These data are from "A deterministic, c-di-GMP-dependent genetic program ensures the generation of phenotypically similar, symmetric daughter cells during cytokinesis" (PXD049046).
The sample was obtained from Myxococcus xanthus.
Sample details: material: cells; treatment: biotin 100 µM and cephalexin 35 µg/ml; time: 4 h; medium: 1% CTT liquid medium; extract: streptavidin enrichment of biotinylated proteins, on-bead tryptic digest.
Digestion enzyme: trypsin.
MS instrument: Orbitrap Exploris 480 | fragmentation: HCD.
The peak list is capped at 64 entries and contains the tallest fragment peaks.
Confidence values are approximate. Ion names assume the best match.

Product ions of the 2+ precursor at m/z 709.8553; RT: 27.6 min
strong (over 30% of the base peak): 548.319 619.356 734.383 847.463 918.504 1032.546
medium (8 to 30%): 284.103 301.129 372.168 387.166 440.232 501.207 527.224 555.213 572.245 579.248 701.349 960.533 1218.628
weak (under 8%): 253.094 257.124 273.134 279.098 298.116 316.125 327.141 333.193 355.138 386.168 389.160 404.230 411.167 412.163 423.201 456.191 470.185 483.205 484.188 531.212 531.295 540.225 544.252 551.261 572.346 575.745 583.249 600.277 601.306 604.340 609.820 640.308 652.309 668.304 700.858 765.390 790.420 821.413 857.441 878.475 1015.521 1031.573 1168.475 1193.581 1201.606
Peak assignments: int. WN-28 (273.134); int. WN (301.129); int. WNA (372.168); b3 (387.166); b4 (501.207); y4-17 (531.295); a5 (544.252); y4 (548.319); b5 (572.245); y10-17^2+ (601.306); y10^2+ (609.820); y5 (619.356); b6-17 (668.304); parent-18^2+ (700.858); parent-17^2+ (701.349); y6 (734.383); y7 (847.463); y8 (918.504); y9-17 (1015.521); y9 (1032.546); y10-17 (1201.606); y10 (1218.628)
Candidates:
#1 AEWNALDAPYLR | confident, 99%
Modified residues: none | Elemental formula: C65H95N17O19 | Calculated monoisotopic mass: 1417.6990 Da | Error: -2.1 ppm | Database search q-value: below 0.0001 | Protein's organism: Myxococcus xanthus | Order not shown by the fragments: A1-E2, P9-R12